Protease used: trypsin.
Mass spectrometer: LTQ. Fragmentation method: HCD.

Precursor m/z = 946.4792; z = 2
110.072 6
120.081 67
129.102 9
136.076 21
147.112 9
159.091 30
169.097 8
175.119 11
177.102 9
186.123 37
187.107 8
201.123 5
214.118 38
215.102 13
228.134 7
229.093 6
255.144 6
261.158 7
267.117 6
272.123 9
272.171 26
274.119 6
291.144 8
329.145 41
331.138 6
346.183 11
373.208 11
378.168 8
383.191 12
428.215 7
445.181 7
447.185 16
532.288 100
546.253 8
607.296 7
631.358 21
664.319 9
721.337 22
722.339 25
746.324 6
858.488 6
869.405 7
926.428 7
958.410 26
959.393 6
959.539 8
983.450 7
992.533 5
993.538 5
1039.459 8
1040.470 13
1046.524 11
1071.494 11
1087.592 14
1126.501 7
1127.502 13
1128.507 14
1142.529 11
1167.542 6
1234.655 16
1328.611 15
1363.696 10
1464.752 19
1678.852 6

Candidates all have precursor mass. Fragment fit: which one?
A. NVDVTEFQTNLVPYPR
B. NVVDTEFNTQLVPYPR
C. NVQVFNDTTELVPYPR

Answer: A

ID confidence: 0.99
Fragment ions:
| m/z | ion |
|---|---|
| 120.081 | immonium F |
| 136.076 | immonium Y |
| 175.119 | y(1) |
| 186.123 | a(2) |
| 187.107 | int(VD-28) |
| 201.123 | int(VT) |
| 214.118 | b(2) |
| 215.102 | int(VD) |
| 228.134 | int(NL) |
| 255.144 | y(2)-17 |
| 272.171 | y(2) |
| 329.145 | b(3) |
| 378.168 | int(TEF) |
| 428.215 | b(4) |
| 532.288 | y(4) |
| 631.358 | y(5) |
| 858.488 | y(7) |
| 959.539 | y(8) |
| 1087.592 | y(9) |
| 1234.655 | y(10) |
| 1363.696 | y(11) |
| 1464.752 | y(12) |
| 1678.852 | y(14) |